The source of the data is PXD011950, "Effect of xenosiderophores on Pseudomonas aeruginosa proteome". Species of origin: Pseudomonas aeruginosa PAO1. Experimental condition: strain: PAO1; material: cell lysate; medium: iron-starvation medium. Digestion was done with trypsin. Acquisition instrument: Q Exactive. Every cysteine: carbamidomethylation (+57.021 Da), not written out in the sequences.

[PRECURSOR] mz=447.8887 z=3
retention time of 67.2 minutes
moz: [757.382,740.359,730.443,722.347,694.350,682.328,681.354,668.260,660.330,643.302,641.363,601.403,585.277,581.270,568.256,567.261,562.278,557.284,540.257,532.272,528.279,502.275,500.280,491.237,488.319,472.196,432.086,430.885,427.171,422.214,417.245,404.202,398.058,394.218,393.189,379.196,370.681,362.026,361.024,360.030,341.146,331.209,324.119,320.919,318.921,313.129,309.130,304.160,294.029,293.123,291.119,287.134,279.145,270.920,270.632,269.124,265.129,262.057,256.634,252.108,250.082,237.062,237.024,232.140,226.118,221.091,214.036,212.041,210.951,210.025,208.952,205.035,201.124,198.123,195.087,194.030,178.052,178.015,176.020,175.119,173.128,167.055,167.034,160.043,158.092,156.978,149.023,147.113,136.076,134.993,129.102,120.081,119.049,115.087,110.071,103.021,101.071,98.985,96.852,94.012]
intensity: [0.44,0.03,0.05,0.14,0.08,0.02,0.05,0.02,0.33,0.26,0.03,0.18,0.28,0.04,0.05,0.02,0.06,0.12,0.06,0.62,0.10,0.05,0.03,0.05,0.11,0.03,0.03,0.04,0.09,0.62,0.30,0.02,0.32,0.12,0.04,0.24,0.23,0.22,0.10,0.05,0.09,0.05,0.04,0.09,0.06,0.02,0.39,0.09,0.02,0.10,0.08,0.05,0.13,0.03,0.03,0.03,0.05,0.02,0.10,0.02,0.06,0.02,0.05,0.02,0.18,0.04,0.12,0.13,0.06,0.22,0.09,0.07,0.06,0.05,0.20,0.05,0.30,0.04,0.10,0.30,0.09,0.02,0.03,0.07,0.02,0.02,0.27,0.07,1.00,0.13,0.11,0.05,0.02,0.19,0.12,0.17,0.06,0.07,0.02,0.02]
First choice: GHNLYPQDIER
Probability correct: 99%
Mods: none
Elemental formula: C58H88N18O19
Calculated mass: 1340.6473 Da
Bonds covered: 9 of 10
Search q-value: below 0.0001
Source protein: PvdL (pvdL, Q9I157)
Residues: 457-467
Species: Pseudomonas aeruginosa
Order taken from the database: G1-H2
Identified fragments:
* 175.119 = y1 +R
* 304.160 = y2 +E
* 417.245 = y3 +I
* 532.272 = y4 +D
* 660.330 = y5 +Q
* 757.382 = y6 +P
* 379.196 = y6²⁺
* 195.087 = b2 +GH
* 309.130 = b3 +N
* 422.214 = b4 +L
* 585.277 = b5 +Y
* 682.328 = b6 +P
* 158.092 = y1-NH3
* 287.134 = y2-NH3
* 643.302 = y5-NH3
* 740.359 = y6-NH3
* 370.681 = y6-NH3²⁺
* 291.119 = b3-H2O
* 404.202 = b4-H2O
* 567.261 = b5-H2O
* 568.256 = b5-NH3
* 394.218 = a4
* 557.284 = a5
* 198.123 = internal PQ-CO
* 226.118 = internal PQ
* 252.108 = internal HN
* 341.146 = internal PQD
* 101.071 = imm(Q)
* 110.071 = imm(H)
* 136.076 = imm(Y)